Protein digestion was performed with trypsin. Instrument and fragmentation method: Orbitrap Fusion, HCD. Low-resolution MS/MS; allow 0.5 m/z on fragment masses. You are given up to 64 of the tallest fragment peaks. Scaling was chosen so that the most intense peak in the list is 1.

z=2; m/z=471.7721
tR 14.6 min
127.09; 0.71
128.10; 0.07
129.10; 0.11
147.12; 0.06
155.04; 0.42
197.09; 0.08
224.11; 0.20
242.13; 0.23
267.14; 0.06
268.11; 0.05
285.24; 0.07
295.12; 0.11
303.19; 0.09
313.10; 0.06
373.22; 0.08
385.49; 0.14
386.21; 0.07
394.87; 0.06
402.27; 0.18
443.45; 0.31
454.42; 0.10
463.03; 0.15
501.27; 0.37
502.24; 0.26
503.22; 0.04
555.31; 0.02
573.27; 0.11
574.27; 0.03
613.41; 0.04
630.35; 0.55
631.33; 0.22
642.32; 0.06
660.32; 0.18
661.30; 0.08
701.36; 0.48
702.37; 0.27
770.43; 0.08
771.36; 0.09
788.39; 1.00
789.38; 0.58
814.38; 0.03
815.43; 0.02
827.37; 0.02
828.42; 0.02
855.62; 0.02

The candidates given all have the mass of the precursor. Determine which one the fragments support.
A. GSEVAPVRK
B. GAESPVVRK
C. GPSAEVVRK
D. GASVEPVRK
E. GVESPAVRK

Answer: C
Looking at matched b and y ions, we get 6 for A, 7 for B, 12 for C, 6 for D and 6 for E.

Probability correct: 99%
Fragment assignments:
  127.09 a2
  129.10 y1-H2O
  147.12 y1
  155.04 b2
  224.11 b3-H2O
  242.13 b3
  295.12 b4-H2O
  303.19 y2
  313.10 b4
  394.87 y7^2
  402.27 y3
  443.45 y8^2
  463.03 prec-H2O^2
  501.27 y4
  613.41 y5-NH3
  630.35 y5
  631.33 y5+i
  701.36 y6
  702.37 y6+i
  770.43 y7-H2O
  771.36 y7-NH3
  788.39 y7
  789.38 y7+i